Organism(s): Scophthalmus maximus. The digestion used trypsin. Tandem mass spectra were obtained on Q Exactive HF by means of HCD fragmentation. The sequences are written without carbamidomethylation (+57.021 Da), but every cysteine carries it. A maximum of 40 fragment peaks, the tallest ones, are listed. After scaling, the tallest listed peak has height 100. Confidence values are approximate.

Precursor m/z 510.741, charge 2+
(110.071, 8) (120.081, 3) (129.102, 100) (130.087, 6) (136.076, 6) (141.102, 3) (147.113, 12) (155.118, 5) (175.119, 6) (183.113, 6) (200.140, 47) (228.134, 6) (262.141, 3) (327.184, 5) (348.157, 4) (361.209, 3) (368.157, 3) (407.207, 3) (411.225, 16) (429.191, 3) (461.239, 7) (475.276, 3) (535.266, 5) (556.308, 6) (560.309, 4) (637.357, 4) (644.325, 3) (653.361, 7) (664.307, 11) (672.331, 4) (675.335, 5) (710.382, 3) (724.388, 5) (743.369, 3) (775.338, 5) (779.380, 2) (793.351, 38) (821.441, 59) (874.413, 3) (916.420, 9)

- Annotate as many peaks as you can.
  175.119 is y_1, 200.140 is a_2, 228.134 is b_2, 407.207 is y_3, 535.266 is y_4, 664.307 is y_5, 775.338 is y_6-H2O, 793.351 is y_6

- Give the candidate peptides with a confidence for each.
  {"NIEEQTMR": "99%"}

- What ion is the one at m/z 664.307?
  At m/z 664.307 the ion is y_5, which denotes the last 5 residues (EQTMR), charge 1+.

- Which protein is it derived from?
  FERM domain-containing protein (F2P81_001420, A0A6A4TQ53), residues 353 to 360 (other genes whose proteins hold it: 11).